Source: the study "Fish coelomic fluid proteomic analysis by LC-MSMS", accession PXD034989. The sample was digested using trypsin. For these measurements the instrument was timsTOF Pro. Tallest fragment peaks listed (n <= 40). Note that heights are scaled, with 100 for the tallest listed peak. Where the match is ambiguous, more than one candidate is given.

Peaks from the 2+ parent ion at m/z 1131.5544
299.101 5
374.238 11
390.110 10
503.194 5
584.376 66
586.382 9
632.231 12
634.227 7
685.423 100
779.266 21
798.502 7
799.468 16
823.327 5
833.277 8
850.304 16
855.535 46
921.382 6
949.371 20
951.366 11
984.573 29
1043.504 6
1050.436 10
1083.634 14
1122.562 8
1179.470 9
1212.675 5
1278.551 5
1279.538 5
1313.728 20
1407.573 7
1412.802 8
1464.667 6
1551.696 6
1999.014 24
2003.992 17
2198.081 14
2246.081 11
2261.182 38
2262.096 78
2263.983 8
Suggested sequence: DNC[+57.0215]IEM[+15.9949]AVTEVEGITPLNLK
Match probability: 0.99
PTMs: carbamidomethylation on C3 and oxidation on M6
Formula: C95H160N24O35S2
Calculated mass: 2261.0919 Da
Matched intensity: 73%
Backbone bonds with an ion: 14 of 19
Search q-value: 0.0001
Order not fixed by the main ion series: D1-C3, P16-L17, N18-K20
Assigned peaks:
- y6, 685.42
- precursor, 2262.10
- y5, 584.38
- y8, 855.54
- y9, 984.57
- b6, 779.27
- y12, 1313.73
- b8, 949.37
- b7, 850.30
- y10, 1083.63
- b5, 632.23
- y3, 374.24
- b3, 390.11
- b9, 1050.44
- b10, 1179.47
- b7-NH3, 833.28
- precursor-H2O 2+, 1122.56
- y13, 1412.80
- b12, 1407.57
- y7, 798.50
- a8, 921.38
- b11, 1278.55
- y11, 1212.68
- b4, 503.19